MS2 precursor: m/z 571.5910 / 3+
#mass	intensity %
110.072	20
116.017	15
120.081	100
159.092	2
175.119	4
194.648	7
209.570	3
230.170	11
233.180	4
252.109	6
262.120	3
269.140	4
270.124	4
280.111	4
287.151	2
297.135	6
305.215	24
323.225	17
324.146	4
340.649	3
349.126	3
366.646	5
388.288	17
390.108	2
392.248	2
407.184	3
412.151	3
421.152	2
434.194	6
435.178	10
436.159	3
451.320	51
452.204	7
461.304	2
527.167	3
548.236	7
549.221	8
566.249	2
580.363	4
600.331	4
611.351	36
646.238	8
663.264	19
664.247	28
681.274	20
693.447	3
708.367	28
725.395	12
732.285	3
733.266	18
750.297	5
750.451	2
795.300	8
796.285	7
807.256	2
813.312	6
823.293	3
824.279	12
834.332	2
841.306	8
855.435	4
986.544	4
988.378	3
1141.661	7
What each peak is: 110.072 (imm H); 120.081 (imm F); 159.092 (imm W); 252.109 (HN internal); 262.120 (FN internal); 287.151 (a(2)); 297.135 (b(2)-H2O); 305.215 (intact tag); 324.146 (WH internal); 390.108 (NDC(+57.02) internal); 412.151 (b(6)-H2O^2); 421.152 (b(6)^2); 434.194 (b(3)-H2O); 435.178 (b(3)-NH3); 451.320 (y(1)); 452.204 (b(3)); 527.167 (HNDC(+57.02) internal); 548.236 (b(4)-H2O); 549.221 (b(4)-NH3); 566.249 (b(4)); 611.351 (y(2)); 663.264 (b(5)-H2O); 664.247 (b(5)-NH3); 681.274 (b(5)); 708.367 (y(3)-NH3); 725.395 (y(3)); 813.312 (a(6)); 823.293 (b(6)-H2O); 824.279 (b(6)-NH3); 841.306 (b(6)); 855.435 (y(4)-NH3); 988.378 (b(7))
Candidate peptides:
1) QWHNDC(+57.02)FNC(+57.02)K(+304.21) [99%]
PTMs: carbamidomethylation on C6, carbamidomethylation on C9 and a TMTpro tag on K10
Explained intensity: 71%
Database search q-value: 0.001
Neutral mass: 1711.751 Da
Order taken from the database: Q1-H3

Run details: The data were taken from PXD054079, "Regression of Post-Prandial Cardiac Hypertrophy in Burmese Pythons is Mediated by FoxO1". Sample from Python bivittatus. enzyme=trypsin. Spectra from Q Exactive HF-X. Note that fragments of known charge are reported as if singly charged.